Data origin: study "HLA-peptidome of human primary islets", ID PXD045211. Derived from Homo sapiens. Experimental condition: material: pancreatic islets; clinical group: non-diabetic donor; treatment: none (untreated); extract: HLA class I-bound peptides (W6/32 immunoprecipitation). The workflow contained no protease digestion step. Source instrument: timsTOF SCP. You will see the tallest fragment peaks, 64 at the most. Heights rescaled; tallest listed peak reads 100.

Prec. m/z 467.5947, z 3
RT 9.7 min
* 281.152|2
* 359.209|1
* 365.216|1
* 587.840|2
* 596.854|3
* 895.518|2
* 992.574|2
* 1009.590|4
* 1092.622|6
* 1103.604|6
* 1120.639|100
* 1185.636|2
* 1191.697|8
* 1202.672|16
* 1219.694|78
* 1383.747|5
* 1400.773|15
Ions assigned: 281.15 = y2 +VY, 895.52 = b8, 992.57 = b9 +P, 1120.64 = b10 +Q, 1219.69 = b11 +V, 1103.60 = b10-NH3, 1202.67 = b11-NH3, 1092.62 = a10, 1191.70 = a11, 1400.77 = prec
Putative IDs:
* KAKGQPREPQVY (0.90)
Mods: none; Molecular formula: C62H101N19O18; Precursor mass error: +3.6 ppm; Bond coverage: 4 of 11; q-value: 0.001; Measured neutral mass: 1399.762 Da; Stretches of unproven order: K1-E8